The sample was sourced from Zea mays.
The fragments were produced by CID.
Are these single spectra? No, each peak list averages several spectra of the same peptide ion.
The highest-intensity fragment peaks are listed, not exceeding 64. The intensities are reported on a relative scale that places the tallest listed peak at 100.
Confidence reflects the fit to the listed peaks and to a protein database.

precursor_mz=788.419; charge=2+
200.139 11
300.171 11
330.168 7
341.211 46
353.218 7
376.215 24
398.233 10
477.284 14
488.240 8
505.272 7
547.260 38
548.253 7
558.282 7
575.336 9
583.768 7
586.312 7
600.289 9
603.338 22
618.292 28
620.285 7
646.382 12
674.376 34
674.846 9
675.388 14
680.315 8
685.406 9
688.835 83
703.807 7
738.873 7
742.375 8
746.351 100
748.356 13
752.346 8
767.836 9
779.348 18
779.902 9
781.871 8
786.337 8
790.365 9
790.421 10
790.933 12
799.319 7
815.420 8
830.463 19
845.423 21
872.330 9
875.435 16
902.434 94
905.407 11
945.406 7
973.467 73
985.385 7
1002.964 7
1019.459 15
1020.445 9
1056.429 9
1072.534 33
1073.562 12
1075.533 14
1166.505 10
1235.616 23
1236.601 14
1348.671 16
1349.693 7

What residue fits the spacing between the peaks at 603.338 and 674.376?
Subtraction gives 71.038, which matches the residue mass of alanine (A) (71.037).

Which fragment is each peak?
200.139 = a2+, 341.211 = b3+, 376.215 = internal IYV, 547.260 = y5+, 586.312 = b5-NH3+, 600.289 = y6-H2O+, 603.338 = b5+, 618.292 = y6+, 646.382 = a6+, 674.376 = b6+, 674.846 = y13++, 675.388 = b6+ 13C, 738.873 = y14++, 746.351 = y7+, 779.902 = prec-NH3++, 830.463 = b8+, 845.423 = y8+, 902.434 = y9+, 973.467 = y10+, 1072.534 = y11+, 1235.616 = y12+, 1236.601 = y12+ 13C, 1348.671 = y13+, 1349.693 = y13+ 13C

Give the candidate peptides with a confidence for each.
VQIYVAGVQAPSMGR
Conf.: firm

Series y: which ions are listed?
y5, y6, y7, y8, y9, y10, y11, y12, y13 and y14.

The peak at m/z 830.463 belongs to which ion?
The peak at m/z 830.463 belongs to b8+, i.e. the first 8 residues (VQIYVAGV), charge 1+.

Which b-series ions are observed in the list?
b3, b5, b6 and b8.

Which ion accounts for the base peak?
The peak at m/z 746.351 is y7+: the last 7 residues (QAPSMGR), charge 1+.